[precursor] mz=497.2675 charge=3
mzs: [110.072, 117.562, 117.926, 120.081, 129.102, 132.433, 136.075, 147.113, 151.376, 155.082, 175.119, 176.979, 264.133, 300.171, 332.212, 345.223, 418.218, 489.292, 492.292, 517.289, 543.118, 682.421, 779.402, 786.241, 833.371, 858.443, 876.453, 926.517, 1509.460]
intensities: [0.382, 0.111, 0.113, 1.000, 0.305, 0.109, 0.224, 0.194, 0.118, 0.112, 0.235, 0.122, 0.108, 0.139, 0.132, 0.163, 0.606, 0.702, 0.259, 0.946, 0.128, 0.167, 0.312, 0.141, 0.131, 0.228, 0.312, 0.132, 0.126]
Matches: {"RFNVPPSAEFVAR": 0.99}
Elemental formula: C68H104N20O18
Calculated monoisotopic mass: 1488.7837 Da
Error: -2.1 ppm
Explained intensity: 61%
Source protein: Agmatinase (putative) (AGMAT, A0A671TGI2)
Order not shown by the fragments: R1-N3, S7-E9, V11-A12
Fragment assignments:
175.119 y(1)
345.223 y(3)
492.292 y(4)
779.402 y(7)
876.453 y(8)
418.218 b(3)
517.289 b(4)
858.443 y(8)-H2O
489.292 a(4)
120.081 immonium F

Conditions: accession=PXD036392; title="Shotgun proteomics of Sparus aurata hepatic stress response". Sample origin: Sparus aurata. Sample details: material: liver; trial: overcrowding; time: 54 days. Protease used: trypsin. Spectra were acquired on Q Exactive.